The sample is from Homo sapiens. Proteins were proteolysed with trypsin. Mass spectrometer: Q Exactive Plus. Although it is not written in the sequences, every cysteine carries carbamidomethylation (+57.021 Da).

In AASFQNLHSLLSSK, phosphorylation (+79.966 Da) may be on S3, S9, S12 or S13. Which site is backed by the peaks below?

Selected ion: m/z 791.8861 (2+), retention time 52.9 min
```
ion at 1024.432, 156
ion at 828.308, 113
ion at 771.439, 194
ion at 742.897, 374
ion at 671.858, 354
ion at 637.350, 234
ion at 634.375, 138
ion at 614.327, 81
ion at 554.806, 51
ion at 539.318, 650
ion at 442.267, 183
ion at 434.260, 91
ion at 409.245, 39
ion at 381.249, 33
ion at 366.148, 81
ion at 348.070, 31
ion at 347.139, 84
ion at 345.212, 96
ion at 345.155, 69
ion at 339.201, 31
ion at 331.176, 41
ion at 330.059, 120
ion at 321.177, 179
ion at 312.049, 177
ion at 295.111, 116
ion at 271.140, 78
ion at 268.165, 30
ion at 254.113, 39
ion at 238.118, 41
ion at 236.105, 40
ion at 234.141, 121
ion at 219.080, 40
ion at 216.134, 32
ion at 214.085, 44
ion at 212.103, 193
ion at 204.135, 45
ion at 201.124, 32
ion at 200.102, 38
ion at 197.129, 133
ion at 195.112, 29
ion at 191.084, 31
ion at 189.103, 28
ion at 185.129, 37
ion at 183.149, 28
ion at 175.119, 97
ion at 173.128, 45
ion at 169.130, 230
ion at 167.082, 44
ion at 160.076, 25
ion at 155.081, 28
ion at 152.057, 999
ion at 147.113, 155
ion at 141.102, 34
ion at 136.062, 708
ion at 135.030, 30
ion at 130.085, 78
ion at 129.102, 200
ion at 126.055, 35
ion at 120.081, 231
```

A modification at S3 accounts for y6+ at 634.375, y11++ at 637.350 and y7+ at 771.439, whereas one at S9 does not. Judged by y3+ at 321.177, y11++ at 637.350 and y7+ at 771.439, the fit is to S3 and not to S12. Looking at y3+ at 321.177, y11++ at 637.350 and y7+ at 771.439, the match is with S3, not with S13. The site is S3, and the peptide is written AAS[+79.9663]FQNLHSLLSSK.

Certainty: 0.99
Labelled peaks: 742.90 is parent-H3PO4++ | 671.86 is y12-H3PO4++ | 637.35 is y11++ | 120.08 is F immonium | 129.10 is y1-H2O+ | 771.44 is y7+ | 212.10 is b3-H3PO4+ | 321.18 is y3+ | 147.11 is y1+ | 634.38 is y6+ | 234.14 is y2+ | 434.26 is y4+ | 130.09 is y1-NH3+ | 554.81 is y10-H2O++ | 216.13 is y2-H2O+